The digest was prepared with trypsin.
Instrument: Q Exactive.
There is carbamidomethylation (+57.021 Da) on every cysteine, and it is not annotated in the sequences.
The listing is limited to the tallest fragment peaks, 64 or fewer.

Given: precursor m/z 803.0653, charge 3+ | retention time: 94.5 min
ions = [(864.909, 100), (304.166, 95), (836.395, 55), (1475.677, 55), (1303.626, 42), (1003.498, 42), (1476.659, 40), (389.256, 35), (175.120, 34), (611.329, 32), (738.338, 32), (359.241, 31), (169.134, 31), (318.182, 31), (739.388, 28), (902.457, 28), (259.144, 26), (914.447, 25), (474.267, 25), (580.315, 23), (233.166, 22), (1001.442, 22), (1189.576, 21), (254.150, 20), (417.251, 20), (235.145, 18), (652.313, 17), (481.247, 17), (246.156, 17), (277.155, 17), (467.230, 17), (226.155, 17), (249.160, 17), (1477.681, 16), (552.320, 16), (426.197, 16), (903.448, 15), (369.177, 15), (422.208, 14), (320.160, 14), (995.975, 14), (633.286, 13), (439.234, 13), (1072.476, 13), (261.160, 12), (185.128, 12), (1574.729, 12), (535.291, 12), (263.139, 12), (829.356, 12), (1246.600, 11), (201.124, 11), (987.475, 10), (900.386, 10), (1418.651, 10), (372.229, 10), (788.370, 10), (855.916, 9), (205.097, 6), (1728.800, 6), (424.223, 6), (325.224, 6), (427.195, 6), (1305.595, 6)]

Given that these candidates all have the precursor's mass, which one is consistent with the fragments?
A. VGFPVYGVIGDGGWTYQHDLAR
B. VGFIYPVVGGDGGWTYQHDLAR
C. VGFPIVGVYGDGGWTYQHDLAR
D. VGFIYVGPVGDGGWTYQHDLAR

Choice D, VGFIYVGPVGDGGWTYQHDLAR.

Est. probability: 99%
Marked peaks: {"864.909": "y16++", "304.166": "b3+", "836.395": "y15++", "1475.677": "y13+", "1303.626": "y11+", "1003.498": "y8+", "389.256": "a4+", "175.120": "y1+", "611.329": "y5+", "738.338": "y13++", "359.241": "y3+", "318.182": "int. GFI", "739.388": "y6+", "902.457": "y7+", "914.447": "y17++", "474.267": "y4+", "580.315": "b5+", "233.166": "int. FI-CO", "1189.576": "y9+", "254.150": "int. VGP", "417.251": "b4+", "235.145": "int. YV-CO", "652.313": "y11++", "481.247": "int. GFIY", "246.156": "y2+", "277.155": "int. IY", "249.160": "int. IY-CO", "552.320": "a5+", "426.197": "int. PVGDG", "369.177": "int. PVGD", "320.160": "int. YVG", "995.975": "y18++", "261.160": "int. FI", "185.128": "int. LA", "1574.729": "y14+", "263.139": "int. YV", "1246.600": "y10+", "1418.651": "y12+", "205.097": "int. GF", "1728.800": "y16+", "424.223": "int. FIY"}